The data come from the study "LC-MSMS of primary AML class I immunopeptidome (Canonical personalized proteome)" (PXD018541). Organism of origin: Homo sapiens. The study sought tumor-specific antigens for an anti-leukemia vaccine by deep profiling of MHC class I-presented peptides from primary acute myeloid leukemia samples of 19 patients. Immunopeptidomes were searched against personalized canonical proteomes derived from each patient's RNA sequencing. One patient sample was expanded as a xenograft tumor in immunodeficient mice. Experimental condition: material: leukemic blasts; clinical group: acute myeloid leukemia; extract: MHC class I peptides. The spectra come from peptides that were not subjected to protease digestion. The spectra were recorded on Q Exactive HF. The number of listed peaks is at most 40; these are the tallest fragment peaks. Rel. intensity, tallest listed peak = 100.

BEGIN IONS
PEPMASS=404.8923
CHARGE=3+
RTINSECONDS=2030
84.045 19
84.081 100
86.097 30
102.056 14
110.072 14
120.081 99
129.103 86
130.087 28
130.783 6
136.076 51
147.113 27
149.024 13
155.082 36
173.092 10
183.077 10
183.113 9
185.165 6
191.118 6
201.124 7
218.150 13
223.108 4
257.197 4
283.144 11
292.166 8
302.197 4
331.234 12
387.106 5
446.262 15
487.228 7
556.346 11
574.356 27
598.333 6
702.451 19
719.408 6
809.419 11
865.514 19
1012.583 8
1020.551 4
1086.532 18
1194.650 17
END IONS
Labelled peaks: y1 +K (147.113) | y2 +A (218.150) | y3 +L (331.234) | y4 +D (446.262) | y5 +K (574.356) | y6 +K (702.451) | y7 +Y (865.514) | y8 +F (1012.583) | y1-H2O (129.103) | y1-NH3 (130.087) | y2-NH3 (201.124) | y5-H2O (556.346) | b2-H2O (183.077) | a1 (102.056) | a2 (173.092) | KK internal (257.197) | YK internal (292.166) | immonium E-H2O (84.045) | immonium K-NH3 (84.081) | immonium L/I (86.097) | immonium F (120.081) | immonium Y (136.076)
Plausible peptides:
1. EAFYKKDLAK [99%]
Modifications: none
Chemical formula: C57H89N13O16
Calculated monoisotopic mass: 1211.6550 Da
Bond coverage: 8 of 9
Precursor neutral mass: 1211.655 Da
Order not shown by the fragments: E1-A2